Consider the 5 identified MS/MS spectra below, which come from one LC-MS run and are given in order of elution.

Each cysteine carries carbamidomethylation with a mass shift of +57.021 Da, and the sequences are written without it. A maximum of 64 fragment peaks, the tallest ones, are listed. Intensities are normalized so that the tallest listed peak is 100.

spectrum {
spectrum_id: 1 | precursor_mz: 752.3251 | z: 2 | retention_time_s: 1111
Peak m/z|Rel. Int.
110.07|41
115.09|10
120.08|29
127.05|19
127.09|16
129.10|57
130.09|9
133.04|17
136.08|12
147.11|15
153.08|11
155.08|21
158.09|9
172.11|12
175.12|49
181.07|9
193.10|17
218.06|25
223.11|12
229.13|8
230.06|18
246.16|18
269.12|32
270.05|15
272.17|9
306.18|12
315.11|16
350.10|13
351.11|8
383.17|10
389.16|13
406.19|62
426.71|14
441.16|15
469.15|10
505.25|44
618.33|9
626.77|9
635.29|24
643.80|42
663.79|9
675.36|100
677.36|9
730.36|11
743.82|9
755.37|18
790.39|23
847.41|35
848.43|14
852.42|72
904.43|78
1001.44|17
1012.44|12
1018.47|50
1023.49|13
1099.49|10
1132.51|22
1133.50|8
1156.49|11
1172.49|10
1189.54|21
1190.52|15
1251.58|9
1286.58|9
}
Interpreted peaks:
675.36 → y6+
904.43 → y9+
406.19 → y3+
1018.47 → y10+
175.12 → y1+
505.25 → y4+
643.80 → y13++
847.41 → y8+
269.12 → internal PGN
218.06 → b2+
635.29 → y13-NH3++
790.39 → y7+
1132.51 → y11+
155.08 → internal GP
1189.54 → y12+
246.16 → y2+
1001.44 → y10-NH3+
133.04 → a1+
315.11 → b3+
127.09 → internal GP-CO
389.16 → y3-NH3+
383.17 → internal PGNN
469.15 → b5-NH3+
618.33 → y5+
158.09 → y1-NH3+
1286.58 → y13+
743.82 → p-NH3++
663.79 → y14-NH3++
229.13 → y2-NH3+
Top hit: CGPGNNGGDGLVCAR
Estimated confidence: 99%
Theoretical neutral mass: 1502.6354 Da
Backbone bonds with an ion: 13 of 14
Protein's organism: Homo sapiens

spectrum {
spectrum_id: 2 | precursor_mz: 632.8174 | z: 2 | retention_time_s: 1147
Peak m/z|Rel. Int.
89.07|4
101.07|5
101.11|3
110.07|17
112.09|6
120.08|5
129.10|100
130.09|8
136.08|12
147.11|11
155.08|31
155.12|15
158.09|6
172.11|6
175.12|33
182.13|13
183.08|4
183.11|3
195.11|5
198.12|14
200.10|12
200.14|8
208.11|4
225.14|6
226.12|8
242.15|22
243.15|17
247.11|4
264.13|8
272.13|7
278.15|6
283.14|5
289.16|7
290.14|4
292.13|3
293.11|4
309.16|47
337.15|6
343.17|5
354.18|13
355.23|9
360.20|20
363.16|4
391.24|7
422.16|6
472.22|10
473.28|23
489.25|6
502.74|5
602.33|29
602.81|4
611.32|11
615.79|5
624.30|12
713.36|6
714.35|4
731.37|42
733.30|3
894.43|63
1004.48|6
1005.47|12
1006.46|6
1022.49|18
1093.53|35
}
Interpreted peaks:
894.43 → y7+
731.37 → y6+
1093.53 → y9+
175.12 → y1+
602.33 → y5+
473.28 → y4+
360.20 → y3+
1022.49 → y8+
243.15 → b2+
354.18 → b3-NH3+
624.30 → p-NH3++
1005.47 → y8-NH3+
136.08 → imm. Y
200.10 → internal AQ
226.12 → b2-NH3+
264.13 → internal QY-CO
289.16 → y2+
272.13 → y2-NH3+
1004.48 → y8-H2O+
225.14 → b2-H2O+
422.16 → internal YEE
713.36 → y6-H2O+
158.09 → y1-NH3+
112.09 → imm. R-NH3
172.11 → b1+
101.07 → imm. Q
502.74 → y8-H2O++
343.17 → y3-NH3+
293.11 → internal YE
363.16 → internal AQY
292.13 → internal QY
101.11 → imm. K
Top hit: [+43.0058]-KAQYEEIANR
Estimated confidence: 99%
Theoretical neutral mass: 1263.6208 Da
Backbone bonds with an ion: 9 of 9
Protein's organism: Homo sapiens

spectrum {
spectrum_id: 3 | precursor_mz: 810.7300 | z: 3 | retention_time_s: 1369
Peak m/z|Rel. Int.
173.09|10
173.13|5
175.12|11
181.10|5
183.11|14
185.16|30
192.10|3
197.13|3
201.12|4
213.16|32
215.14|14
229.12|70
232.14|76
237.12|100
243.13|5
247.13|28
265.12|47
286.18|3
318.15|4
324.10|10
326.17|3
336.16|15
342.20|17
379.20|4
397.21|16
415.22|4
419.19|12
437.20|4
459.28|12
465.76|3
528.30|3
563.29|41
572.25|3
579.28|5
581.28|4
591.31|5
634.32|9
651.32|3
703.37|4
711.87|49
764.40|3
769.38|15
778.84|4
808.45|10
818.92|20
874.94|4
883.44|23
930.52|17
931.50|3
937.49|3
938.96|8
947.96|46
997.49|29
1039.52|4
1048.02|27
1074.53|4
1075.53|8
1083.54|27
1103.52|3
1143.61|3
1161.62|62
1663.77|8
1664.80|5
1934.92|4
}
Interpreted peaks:
237.12 → a2+
232.14 → y2+
229.12 → internal VE
711.87 → y13++
265.12 → b2+
947.96 → y17++
997.49 → y18++
1048.02 → y19++
1083.54 → y20++
883.44 → y16++
818.92 → y15++
769.38 → y14++
336.16 → b3+
183.11 → internal TV-H2O
419.19 → b4-H2O+
175.12 → y1+
808.45 → y7+
173.09 → internal AT
938.96 → y17-H2O++
173.13 → internal TV-CO
201.12 → internal TV
703.37 → y13-NH3++
318.15 → b3-H2O+
874.94 → y16-NH3++
1039.52 → y19-NH3++
1074.53 → y20-H2O++
437.20 → b4+
Top hit: TYATVEEVDAAMNARPHKVDGR
Estimated confidence: 99%
Theoretical neutral mass: 2429.1758 Da
Backbone bonds with an ion: 11 of 21

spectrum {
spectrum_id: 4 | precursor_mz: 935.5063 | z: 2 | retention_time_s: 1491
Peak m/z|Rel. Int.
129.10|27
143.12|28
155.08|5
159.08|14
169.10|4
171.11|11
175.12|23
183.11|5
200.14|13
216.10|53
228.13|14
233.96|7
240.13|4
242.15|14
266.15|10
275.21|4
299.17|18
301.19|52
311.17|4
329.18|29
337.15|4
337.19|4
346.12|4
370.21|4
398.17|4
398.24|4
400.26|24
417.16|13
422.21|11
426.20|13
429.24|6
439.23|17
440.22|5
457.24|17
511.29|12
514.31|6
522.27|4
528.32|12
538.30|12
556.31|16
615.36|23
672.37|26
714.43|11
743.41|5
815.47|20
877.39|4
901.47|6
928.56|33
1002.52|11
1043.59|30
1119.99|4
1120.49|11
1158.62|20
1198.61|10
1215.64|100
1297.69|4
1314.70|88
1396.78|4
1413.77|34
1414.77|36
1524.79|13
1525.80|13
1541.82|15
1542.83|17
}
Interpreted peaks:
1215.64 → y11+
1314.70 → y12+
216.10 → b3+
301.19 → a4+
1414.77 → y13+ isotope
1413.77 → y13+
928.56 → y8+
1043.59 → y9+
329.18 → b4+
143.12 → internal GI-CO
400.26 → y3+
175.12 → y1+
615.36 → y5+
815.47 → y7+
1158.62 → y10+
299.17 → internal GIQ
457.24 → b5+
439.23 → b5-H2O+
1542.83 → y14+ isotope
556.31 → b6+
1541.82 → y14+
228.13 → internal QV
242.15 → internal IQ
159.08 → b2+
1525.80 → y14-NH3+ isotope
200.14 → internal QV-CO
1524.79 → y14-NH3+
538.30 → b6-H2O+
528.32 → a6+
171.11 → internal GI
714.43 → y6+
1198.61 → y11-NH3+
429.24 → a5+
514.31 → y4+
311.17 → b4-H2O+
1297.69 → y12-NH3+
370.21 → internal AGIQ
398.24 → internal GIQV
Top hit: SAGIQVVGDDLTVTNPKR
Estimated confidence: 99%
Theoretical neutral mass: 1868.9956 Da
Backbone bonds with an ion: 15 of 17
Protein's organism: Homo sapiens

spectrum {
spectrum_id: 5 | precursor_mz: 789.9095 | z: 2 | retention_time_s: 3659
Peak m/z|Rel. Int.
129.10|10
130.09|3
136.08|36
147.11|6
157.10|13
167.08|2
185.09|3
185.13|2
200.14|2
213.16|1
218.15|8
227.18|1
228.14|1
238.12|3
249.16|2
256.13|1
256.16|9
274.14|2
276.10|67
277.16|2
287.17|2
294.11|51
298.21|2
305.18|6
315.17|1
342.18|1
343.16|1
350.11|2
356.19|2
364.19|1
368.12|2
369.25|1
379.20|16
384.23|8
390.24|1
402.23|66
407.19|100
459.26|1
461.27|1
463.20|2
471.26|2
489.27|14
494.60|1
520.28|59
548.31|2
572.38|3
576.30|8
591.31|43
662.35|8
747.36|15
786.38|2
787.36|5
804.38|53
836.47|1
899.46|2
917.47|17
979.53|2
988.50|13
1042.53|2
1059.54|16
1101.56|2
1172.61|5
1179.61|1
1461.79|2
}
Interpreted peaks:
407.19 → b3+
276.10 → b2-H2O+
402.23 → y4+
520.28 → b4+
804.38 → y9+
294.11 → b2+
591.31 → b5+
136.08 → imm. Y
917.47 → y10+
1059.54 → y12+
379.20 → a3+
747.36 → y8+
489.27 → y5+
157.10 → internal SP-CO
988.50 → y11+
129.10 → y1-H2O+
256.16 → internal LAA
218.15 → y2+
384.23 → y4-H2O+
576.30 → y6+
662.35 → b6+
305.18 → y3+
147.11 → y1+
787.36 → y9-NH3+
130.09 → y1-NH3+
185.09 → internal SP
238.12 → internal PSA-H2O
786.38 → y9-H2O+
471.26 → y5-H2O+
287.17 → y3-H2O+
277.16 → internal YL
200.14 → y2-H2O+
298.21 → internal LLA
899.46 → y10-H2O+
167.08 → internal SP-H2O
249.16 → internal YL-CO
185.13 → internal LA
369.25 → internal LLAA
228.14 → internal LGG
256.13 → internal PSA
342.18 → internal LGGN
390.24 → internal YLL
227.18 → internal LL
Top hit: [+43.0058]-SYLLAALGGNSSPSAK
Estimated confidence: 99%
Theoretical neutral mass: 1577.8049 Da
Backbone bonds with an ion: 13 of 15
Protein's organism: Homo sapiens

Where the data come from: The sample originates from Homo sapiens. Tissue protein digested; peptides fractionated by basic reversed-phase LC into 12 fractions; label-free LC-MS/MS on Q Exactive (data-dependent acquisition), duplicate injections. Sample conditions: material: lung tissue; clinical group: lung squamous cell carcinoma tumor; method: label-free LC-MS/MS, Q Exactive, basic reversed-phase fractionation; fraction: bRPLC fraction 01. Fragmentation method: HCD.